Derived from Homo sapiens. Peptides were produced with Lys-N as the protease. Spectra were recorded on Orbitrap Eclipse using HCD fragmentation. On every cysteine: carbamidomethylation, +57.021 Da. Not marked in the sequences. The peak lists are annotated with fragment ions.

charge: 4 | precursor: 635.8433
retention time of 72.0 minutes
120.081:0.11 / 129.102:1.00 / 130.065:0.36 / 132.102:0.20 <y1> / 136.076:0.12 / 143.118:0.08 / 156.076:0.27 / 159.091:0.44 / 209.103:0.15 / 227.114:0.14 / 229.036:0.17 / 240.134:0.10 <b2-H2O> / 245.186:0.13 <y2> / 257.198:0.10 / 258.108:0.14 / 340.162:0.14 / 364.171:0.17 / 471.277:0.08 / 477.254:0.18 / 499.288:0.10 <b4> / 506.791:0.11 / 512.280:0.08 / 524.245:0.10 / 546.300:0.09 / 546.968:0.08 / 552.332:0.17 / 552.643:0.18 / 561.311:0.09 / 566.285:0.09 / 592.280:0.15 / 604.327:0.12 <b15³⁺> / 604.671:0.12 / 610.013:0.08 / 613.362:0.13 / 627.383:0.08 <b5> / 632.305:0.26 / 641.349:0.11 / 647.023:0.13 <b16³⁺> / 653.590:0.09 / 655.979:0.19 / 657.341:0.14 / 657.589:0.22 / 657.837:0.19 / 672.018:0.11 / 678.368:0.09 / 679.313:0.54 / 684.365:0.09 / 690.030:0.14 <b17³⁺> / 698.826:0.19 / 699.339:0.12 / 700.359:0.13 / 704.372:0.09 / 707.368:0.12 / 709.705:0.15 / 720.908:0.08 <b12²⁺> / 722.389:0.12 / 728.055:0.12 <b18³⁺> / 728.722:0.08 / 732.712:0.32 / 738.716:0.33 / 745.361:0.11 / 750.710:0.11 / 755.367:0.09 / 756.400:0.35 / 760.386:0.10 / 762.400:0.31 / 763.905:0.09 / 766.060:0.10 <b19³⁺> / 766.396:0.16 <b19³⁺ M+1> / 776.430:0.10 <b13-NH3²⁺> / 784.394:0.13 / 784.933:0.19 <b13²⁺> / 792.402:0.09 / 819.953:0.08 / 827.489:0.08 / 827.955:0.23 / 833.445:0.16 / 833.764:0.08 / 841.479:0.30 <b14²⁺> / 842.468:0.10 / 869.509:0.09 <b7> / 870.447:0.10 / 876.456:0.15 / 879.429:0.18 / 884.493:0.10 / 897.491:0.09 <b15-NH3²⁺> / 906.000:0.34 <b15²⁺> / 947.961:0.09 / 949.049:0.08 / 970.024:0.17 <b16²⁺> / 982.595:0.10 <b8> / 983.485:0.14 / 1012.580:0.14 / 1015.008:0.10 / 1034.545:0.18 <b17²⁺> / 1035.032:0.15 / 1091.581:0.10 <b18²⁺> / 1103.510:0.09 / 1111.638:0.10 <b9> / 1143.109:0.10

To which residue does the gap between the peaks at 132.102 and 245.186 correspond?
Between the peaks lies a gap of 113.084, matching leucine or isoleucine (L/I), for which the residue mass is 113.084.

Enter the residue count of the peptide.
Peptide length = 21 residues.

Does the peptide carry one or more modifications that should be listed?
No, none to report.

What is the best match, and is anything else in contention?
1. KEQIKELIEKNSQLEQENNLL - 99%

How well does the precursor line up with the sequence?
Since the calculated m/z is 635.8446, the error works out to -2.1 ppm.